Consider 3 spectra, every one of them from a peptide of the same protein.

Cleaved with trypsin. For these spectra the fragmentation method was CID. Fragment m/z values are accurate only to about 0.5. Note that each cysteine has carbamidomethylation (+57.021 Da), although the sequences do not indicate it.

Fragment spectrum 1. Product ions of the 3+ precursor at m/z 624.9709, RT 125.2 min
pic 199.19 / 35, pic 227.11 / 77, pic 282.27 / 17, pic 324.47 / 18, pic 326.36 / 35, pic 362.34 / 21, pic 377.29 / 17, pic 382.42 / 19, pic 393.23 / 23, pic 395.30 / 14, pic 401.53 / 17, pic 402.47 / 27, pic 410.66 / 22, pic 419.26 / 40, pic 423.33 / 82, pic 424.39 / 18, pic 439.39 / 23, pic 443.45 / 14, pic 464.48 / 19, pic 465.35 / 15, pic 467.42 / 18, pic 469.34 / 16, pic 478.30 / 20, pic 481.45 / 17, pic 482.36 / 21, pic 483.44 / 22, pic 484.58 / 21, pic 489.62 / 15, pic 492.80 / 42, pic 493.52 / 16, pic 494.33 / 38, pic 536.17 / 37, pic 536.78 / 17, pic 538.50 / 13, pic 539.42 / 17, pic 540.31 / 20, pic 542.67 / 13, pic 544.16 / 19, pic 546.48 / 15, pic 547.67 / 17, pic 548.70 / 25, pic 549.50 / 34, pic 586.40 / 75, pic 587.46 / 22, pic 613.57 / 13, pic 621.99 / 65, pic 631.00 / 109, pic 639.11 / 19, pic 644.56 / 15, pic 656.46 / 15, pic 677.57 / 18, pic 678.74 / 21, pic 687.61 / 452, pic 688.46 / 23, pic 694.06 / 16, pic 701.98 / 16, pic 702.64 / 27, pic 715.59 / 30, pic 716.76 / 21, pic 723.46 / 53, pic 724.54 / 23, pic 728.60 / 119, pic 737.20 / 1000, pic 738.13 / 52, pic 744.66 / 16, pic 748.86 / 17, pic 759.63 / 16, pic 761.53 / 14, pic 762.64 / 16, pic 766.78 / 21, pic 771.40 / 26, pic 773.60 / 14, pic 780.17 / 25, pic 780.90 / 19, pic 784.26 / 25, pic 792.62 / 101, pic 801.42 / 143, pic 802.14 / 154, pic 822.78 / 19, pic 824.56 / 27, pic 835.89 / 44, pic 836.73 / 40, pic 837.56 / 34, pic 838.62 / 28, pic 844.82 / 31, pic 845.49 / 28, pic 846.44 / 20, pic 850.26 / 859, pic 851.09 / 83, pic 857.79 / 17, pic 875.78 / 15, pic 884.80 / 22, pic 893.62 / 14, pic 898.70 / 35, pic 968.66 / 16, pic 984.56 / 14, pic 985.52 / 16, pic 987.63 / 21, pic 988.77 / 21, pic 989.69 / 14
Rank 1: SSPEVLEFFNHYFTR
Confidence: 99%
Fragment ions: 423.33 y3, 424.39 y3 isotope, 482.36 b5-H2O, 492.80 y7^2, 586.40 y4, 587.46 y4 isotope, 631.00 y9^2, 687.61 y10^2, 723.46 y5, 724.54 y5 isotope, 737.20 y11^2, 792.62 y12-H2O^2, 801.42 y12^2, 850.26 y13^2 or b14^2

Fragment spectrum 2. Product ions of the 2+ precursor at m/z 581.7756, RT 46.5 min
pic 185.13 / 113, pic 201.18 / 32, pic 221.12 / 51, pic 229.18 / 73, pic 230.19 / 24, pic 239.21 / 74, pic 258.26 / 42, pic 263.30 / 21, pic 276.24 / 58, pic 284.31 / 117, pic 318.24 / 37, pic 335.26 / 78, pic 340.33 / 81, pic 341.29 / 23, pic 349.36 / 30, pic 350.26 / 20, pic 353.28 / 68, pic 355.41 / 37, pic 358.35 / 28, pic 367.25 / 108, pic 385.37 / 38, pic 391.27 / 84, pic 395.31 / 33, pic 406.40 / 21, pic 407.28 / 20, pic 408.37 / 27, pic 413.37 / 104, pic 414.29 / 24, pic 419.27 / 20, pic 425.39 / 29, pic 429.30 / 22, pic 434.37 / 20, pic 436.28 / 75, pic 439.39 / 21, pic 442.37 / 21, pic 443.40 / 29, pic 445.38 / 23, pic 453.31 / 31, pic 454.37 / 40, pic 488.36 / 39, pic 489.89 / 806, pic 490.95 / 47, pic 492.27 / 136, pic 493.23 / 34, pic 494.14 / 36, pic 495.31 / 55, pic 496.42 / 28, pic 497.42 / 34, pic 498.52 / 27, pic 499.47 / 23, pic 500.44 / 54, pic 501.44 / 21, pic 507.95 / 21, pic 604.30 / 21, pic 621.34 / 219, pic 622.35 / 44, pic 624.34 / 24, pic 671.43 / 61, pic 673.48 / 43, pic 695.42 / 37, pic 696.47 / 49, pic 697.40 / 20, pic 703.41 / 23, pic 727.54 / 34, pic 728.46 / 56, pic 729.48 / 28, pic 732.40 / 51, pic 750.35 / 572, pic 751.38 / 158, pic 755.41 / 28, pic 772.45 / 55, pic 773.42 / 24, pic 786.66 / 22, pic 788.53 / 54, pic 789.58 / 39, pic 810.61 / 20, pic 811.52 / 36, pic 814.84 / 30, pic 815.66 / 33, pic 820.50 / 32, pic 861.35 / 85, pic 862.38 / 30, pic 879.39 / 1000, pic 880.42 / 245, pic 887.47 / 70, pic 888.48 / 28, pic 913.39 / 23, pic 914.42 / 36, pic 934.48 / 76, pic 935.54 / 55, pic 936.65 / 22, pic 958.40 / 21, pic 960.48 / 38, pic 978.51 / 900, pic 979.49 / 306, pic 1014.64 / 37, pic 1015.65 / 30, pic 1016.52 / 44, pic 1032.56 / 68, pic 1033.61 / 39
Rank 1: ALVEEETDEK
Confidence: 99%
Fragment ions: 185.13 b2, 258.26 y2-H2O, 276.24 y2, 284.31 b3, 385.37 a4, 391.27 y3, 395.31 b4-H2O, 413.37 b4, 414.29 b4 isotope, 489.89 y8^2, 492.27 y4, 493.23 y4 isotope, 604.30 y5-NH3, 621.34 y5, 622.35 y5 isotope, 671.43 b6, 732.40 y6-H2O, 750.35 y6, 751.38 y6 isotope, 772.45 b7, 773.42 b7 isotope, 861.35 y7-H2O, 879.39 y7, 880.42 y7 isotope, 887.47 b8, 888.48 b8 isotope, 960.48 y8-H2O, 978.51 y8, 979.49 y8 isotope, 1016.52 b9

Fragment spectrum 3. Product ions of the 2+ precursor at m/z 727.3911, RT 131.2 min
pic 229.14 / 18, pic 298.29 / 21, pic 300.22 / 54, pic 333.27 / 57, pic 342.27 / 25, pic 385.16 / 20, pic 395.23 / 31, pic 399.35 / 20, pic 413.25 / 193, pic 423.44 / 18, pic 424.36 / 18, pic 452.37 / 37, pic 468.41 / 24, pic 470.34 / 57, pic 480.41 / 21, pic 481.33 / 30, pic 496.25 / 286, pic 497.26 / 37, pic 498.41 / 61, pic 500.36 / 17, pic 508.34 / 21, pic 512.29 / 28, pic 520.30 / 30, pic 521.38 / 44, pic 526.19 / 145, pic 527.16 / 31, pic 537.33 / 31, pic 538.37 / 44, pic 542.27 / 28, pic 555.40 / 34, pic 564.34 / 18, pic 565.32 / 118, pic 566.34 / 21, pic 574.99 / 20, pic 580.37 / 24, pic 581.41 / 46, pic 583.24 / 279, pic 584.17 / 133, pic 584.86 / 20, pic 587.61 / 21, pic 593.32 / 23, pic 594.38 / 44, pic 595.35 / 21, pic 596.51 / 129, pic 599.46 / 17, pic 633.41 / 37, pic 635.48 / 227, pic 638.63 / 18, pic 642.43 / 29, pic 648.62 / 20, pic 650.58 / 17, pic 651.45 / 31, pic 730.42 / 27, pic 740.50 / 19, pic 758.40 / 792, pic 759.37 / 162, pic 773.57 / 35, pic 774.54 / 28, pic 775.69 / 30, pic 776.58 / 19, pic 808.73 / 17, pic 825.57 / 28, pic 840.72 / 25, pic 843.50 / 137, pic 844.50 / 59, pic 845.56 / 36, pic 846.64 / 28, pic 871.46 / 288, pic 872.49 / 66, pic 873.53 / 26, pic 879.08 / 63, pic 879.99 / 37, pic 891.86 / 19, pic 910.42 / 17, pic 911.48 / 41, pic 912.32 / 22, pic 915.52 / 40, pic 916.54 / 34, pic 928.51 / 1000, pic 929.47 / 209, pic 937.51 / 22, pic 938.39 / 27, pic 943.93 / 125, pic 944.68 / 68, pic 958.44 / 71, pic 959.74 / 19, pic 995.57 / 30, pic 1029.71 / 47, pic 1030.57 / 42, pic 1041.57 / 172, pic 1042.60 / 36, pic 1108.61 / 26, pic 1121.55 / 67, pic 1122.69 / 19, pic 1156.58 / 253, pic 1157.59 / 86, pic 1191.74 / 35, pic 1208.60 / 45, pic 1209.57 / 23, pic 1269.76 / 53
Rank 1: ALIDLGLFDYSAR
Confidence: 99%
Fragment ions: 298.29 b3, 333.27 y3, 385.16 a4, 395.23 b4-H2O, 413.25 b4, 496.25 y4, 497.26 y4 isotope, 498.41 a5, 508.34 b5-H2O, 526.19 b5, 527.16 b5 isotope, 555.40 a6, 565.32 b6-H2O, 566.34 b6-H2O isotope, 583.24 b6, 584.17 b6 isotope, 593.32 y5-H2O, 635.48 y11^2, 758.40 y6, 759.37 y6 isotope, 825.57 b8-H2O, 843.50 b8, 844.50 b8 isotope, 871.46 y7, 872.49 y7 isotope, 910.42 y8-H2O, 911.48 y8-NH3, 912.32 y8-NH3 isotope, 928.51 y8, 929.47 y8 isotope, 958.44 b9, 1041.57 y9, 1042.60 y9 isotope, 1121.55 b10, 1122.69 b10 isotope, 1156.58 y10, 1157.59 y10 isotope, 1208.60 b11, 1209.57 b11 isotope

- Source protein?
  DNA 3'-5' helicase (B9G79_03685, A0A1Z3N5H0, Bdellovibrio bacteriovorus).

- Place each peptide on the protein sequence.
  ALVEEETDEK (67-76), SSPEVLEFFNHYFTR (414-428), ALIDLGLFDYSAR (612-624).

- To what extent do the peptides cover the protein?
  Coverage: 38 of 1031 residues, 4%.